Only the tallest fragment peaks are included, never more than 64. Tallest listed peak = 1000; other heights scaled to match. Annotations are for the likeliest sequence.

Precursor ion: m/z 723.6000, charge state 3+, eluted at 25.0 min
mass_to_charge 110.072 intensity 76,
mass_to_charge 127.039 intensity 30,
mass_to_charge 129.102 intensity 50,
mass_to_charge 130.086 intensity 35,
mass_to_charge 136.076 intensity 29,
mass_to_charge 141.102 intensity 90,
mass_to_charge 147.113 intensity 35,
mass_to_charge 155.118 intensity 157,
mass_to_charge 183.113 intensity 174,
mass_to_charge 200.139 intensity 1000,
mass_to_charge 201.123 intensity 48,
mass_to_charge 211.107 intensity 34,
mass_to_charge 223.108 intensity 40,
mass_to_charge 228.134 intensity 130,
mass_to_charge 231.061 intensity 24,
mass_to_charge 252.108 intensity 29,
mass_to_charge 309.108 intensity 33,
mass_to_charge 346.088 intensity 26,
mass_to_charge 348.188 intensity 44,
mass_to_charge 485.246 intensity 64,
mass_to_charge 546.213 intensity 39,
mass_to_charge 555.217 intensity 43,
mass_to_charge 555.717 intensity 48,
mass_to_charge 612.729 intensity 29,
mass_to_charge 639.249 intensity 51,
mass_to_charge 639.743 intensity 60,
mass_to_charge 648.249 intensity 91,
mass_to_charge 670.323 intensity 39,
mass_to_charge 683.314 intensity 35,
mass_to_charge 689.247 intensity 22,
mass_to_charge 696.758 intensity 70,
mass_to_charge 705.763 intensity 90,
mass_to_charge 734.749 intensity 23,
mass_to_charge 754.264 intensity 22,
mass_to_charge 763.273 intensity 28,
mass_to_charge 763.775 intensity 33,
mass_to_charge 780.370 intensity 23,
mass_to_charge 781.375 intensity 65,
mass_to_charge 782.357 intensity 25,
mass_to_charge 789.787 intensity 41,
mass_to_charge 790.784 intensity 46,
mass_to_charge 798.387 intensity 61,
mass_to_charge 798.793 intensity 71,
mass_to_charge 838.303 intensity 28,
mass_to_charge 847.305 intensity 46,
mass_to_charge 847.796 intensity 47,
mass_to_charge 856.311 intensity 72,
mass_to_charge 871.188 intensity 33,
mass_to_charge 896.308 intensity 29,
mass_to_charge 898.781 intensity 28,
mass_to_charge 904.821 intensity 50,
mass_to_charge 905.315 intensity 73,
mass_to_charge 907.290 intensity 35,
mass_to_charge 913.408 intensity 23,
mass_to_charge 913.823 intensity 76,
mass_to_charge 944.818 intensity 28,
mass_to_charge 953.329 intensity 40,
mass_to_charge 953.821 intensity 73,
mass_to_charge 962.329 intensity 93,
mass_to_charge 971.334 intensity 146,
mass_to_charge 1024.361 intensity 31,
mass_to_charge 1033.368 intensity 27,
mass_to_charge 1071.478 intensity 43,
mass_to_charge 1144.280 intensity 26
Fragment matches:
y1 +K: 147.113
y3 +NS: 348.188
y4 +H: 485.246
y6 +GQ: 670.323
y7 +Q: 798.387
y8 +D: 913.408
y10 +SA: 1071.478
y11++ +D[+37.9469]: 612.729
y12++ +A: 648.249
y13++ +D: 705.763
y14++ +D: 763.273
y15++ +A: 798.793
y16++ +D: 856.311
y17++ +D: 913.823
y18++ +D: 971.334
b2 +NI: 228.134
y1-H2O: 129.102
y1-NH3: 130.086
y7-H2O: 780.370
y12-H2O++: 639.249
y12-NH3++: 639.743
y13-H2O++: 696.758
y14-H2O++: 754.264
y15-H2O++: 789.787
y16-H2O++: 847.305
y16-NH3++: 847.796
y17-H2O++: 904.821
y17-NH3++: 905.315
y18-H2O++: 962.329
b2-NH3: 211.107
a2: 200.139
int(DD): 231.061
int(HN): 252.108
int(DDD): 346.088
H immonium: 110.072
y14++ 13C: 763.775
Interpretation: NIDDDADDADSADQGQHNSK, carrying a calcium ion in place of two protons (+37.947 Da) at an undetermined site
Posterior probability: 90%
From protein: Chromosomal protein D1 (D1, P22058); Residues: 289-308; Organism: Drosophila melanogaster; Measured neutral mass: 2167.778 Da

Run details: Species sampled: Drosophila melanogaster. The proteins underwent trypsin digestion. Acquisition: HCD on Q Exactive.